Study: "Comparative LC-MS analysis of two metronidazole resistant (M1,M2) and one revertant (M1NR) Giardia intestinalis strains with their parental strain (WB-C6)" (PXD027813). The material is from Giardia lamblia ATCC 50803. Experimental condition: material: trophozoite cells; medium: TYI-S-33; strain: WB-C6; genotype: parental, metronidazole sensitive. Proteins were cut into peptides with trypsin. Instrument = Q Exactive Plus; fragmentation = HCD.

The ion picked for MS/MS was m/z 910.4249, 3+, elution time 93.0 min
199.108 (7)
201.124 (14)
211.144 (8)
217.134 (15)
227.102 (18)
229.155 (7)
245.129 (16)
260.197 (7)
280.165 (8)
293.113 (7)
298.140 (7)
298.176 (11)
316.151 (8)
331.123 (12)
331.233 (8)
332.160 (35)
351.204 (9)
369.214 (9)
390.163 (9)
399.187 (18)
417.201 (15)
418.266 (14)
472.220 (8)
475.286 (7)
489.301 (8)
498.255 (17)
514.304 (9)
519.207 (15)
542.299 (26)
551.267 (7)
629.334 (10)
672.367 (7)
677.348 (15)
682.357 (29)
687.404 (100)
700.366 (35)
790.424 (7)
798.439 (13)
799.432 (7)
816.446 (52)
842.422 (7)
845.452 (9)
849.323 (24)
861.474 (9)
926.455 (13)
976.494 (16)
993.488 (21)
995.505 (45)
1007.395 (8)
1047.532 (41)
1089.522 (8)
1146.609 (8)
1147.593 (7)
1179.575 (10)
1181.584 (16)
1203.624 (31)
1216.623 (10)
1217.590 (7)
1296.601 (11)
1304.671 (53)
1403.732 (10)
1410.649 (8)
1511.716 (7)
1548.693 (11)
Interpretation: unidentified
Precursor neutral mass: 2728.253 Da